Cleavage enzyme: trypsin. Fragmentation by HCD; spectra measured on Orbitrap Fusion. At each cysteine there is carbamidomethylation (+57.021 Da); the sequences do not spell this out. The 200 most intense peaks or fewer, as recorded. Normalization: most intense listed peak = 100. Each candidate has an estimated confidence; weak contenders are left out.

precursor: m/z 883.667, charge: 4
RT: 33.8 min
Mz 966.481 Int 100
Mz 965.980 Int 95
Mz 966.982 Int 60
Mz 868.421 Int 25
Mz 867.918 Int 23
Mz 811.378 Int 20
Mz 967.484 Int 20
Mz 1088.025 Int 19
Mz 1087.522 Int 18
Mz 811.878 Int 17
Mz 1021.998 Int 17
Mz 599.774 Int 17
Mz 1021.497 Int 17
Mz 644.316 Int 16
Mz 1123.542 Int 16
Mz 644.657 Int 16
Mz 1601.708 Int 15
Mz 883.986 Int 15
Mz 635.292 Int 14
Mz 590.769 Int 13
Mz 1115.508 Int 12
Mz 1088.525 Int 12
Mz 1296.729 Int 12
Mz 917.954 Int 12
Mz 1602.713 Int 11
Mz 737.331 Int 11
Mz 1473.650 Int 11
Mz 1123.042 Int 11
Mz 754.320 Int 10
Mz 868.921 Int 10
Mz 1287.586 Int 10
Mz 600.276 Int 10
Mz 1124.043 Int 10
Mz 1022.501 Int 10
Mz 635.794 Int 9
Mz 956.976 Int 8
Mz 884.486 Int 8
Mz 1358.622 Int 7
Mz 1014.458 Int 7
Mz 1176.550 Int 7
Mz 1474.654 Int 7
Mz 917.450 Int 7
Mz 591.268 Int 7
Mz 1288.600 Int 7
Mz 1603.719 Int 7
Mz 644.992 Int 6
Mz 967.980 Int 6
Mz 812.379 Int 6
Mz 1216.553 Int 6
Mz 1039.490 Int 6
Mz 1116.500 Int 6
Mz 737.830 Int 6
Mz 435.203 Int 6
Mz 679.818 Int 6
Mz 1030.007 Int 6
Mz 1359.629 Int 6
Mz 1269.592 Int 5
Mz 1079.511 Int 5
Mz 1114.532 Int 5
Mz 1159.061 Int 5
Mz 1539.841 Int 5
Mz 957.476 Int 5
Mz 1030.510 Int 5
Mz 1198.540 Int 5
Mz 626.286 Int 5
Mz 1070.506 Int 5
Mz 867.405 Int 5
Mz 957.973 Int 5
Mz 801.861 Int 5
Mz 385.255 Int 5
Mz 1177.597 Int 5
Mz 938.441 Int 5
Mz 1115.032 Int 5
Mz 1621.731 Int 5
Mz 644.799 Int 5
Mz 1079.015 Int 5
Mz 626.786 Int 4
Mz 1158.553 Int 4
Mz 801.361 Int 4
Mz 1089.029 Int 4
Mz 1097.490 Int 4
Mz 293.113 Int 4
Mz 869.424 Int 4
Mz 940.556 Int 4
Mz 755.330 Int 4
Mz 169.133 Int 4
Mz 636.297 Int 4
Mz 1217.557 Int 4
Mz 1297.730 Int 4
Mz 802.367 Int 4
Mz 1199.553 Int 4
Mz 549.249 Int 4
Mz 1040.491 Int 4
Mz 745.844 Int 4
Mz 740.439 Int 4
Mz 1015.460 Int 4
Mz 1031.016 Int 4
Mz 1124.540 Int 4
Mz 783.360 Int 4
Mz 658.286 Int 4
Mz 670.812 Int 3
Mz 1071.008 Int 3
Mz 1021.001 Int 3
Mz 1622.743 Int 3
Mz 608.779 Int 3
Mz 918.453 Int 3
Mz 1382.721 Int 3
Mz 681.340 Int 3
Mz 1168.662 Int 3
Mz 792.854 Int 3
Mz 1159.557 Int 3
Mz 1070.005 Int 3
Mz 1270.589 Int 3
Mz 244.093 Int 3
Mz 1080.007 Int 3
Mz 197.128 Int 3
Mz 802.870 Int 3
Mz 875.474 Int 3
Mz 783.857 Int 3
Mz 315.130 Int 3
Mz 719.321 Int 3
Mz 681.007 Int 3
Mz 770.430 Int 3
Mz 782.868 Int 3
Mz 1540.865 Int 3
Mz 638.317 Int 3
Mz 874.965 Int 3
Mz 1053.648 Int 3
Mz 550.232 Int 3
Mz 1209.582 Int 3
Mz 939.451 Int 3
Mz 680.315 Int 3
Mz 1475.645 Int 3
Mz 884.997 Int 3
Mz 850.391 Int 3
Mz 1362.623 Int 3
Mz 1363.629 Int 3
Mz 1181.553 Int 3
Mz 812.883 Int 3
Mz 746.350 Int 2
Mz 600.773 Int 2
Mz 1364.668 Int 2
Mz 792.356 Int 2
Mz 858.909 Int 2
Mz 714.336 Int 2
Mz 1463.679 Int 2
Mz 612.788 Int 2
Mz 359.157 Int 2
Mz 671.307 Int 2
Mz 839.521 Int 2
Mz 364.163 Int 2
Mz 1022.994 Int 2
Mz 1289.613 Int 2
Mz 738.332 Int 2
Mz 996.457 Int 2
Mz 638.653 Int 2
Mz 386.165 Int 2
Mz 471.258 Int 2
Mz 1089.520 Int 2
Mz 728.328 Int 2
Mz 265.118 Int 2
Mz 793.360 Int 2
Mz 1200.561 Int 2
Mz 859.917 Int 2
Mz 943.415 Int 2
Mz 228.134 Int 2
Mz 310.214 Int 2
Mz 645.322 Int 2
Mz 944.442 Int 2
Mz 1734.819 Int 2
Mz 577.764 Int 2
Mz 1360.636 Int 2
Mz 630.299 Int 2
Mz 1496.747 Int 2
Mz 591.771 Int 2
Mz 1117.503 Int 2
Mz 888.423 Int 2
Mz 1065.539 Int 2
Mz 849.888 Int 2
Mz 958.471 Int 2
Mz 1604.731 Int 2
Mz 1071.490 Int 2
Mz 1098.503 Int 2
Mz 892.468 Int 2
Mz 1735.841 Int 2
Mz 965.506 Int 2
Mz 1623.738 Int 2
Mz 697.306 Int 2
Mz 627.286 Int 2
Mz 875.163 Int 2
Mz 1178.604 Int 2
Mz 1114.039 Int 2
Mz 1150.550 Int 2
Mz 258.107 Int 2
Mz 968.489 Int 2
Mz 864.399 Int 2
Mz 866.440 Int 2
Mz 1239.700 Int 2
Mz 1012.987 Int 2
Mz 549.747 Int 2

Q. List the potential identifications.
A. YEIDHPTSATTAADQPVIGTTWHTAIGFDACGK
Posterior probability: 0.99

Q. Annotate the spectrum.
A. 966.481 y18^2 isotope; 965.980 y18^2; 966.982 y18^2 2nd isotope; 868.421 y16^2 isotope; 867.918 y16^2; 811.378 y15^2; 967.484 y18^2 3rd isotope; 1088.025 y20^2 isotope; 1087.522 y20^2; 811.878 y15^2 isotope; 599.774 b11-H2O^2; 644.316 y18^3; 1123.542 y32^3; 1601.708 b15; 635.292 b12-H2O^2; 1115.508 b10; 1088.525 y20^2 2nd isotope; 917.954 y17^2 isotope; 1602.713 b15 isotope; 737.331 b14^2; 1473.650 b14; 1123.042 y21^2; 754.320 y7; 868.921 y16^2 2nd isotope; 1287.586 b12; 600.276 b11-H2O^2 isotope; 635.794 b12-H2O^2 isotope; 956.976 y18-H2O^2; 1358.622 b13; 1014.458 b9; 1176.550 y11; 1474.654 b14 isotope; 917.450 y17^2; 1288.600 b12 isotope; 1603.719 b15 2nd isotope; 812.379 y15^2 2nd isotope; 1216.553 b11; 1039.490 y10; 737.830 b14^2 isotope; 435.203 y4; 679.818 b13^2; 1030.007 y19^2; 1359.629 b13 isotope; 1269.592 b12-H2O; 1079.511 y20-NH3^2 isotope; 1114.532 y21-NH3^2; 1159.061 y22^2 isotope; 957.476 y18-H2O^2 isotope; 1030.510 y19^2 isotope; 1198.540 b11-H2O; 867.405 y8; 957.973 y18-H2O^2 2nd isotope; 801.861 b15^2 isotope; 938.441 y9; 1115.032 y21-NH3^2 isotope; 1621.731 y15; 1079.015 y20-NH3^2; 1158.553 y22^2; 801.361 b15^2; 1089.029 y20^2 3rd isotope; 1097.490 b10-H2O; 293.113 b2; 869.424 y16^2 3rd isotope; 755.330 y7 isotope; 169.133 internal PV-CO; 636.297 b12-H2O^2 2nd isotope; 1217.557 b11 isotope; 802.367 b15^2 2nd isotope; 1199.553 b11-H2O isotope; 549.249 b10-H2O^2; 1040.491 y10 isotope; 1015.460 b9 isotope; 1031.016 y19^2 2nd isotope; 658.286 b5; 670.812 b13-H2O^2; 1021.001 y19-H2O^2; 1622.743 y15 isotope; 608.779 b11^2; 918.453 y17^2 2nd isotope; 792.854 b15-NH3^2; 1159.557 y22^2 2nd isotope; 1270.589 b12-H2O isotope; 244.093 internal DQ; 1080.007 y20-NH3^2 2nd isotope; 197.128 internal PV; 802.870 b15^2 3rd isotope; 315.130 internal ADQ; 782.868 y14^2; 550.232 y5; 939.451 y9 isotope; 680.315 b13^2 isotope; 1475.645 b14 2nd isotope; 850.391 b16^2 isotope; 1362.623 y12; 1363.629 y12 isotope; 812.883 y15^2 3rd isotope; 600.773 b11-H2O^2 2nd isotope; 792.356 b15-H2O^2; 858.909 y16-H2O^2; 1463.679 y13; 359.157 internal TAAD; 364.163 y3; 1289.613 b12 2nd isotope; 738.332 b14^2 2nd isotope; 996.457 b9-H2O; 386.165 internal AADQ; 728.328 b14-H2O^2; 265.118 a2; 793.360 b15-NH3^2 isotope; 1200.561 b11-H2O 2nd isotope; 943.415 b8; 310.214 internal PVI; 1734.819 y16; 1360.636 b13 2nd isotope; 849.888 b16^2; 958.471 y18-H2O^2 3rd isotope; 1604.731 b15 3rd isotope; 1623.738 y15 2nd isotope; 697.306 y6; 1114.039 y21-H2O^2; 258.107 internal AAD; 549.747 b10-H2O^2 isotope

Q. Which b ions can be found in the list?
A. b2, b5, b8, b9, b10, b11, b12, b13, b14, b15 and b16.

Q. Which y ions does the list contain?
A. y3, y4, y5, y6, y7, y8, y9, y10, y11, y12, y13, y14, y15, y16, y17, y18, y19, y20, y21, y22 and y32.

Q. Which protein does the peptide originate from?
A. Uncharacterized protein (FEAC_00890, A0A0D8FYY8), residues 50 to 82.

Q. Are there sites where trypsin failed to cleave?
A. None present.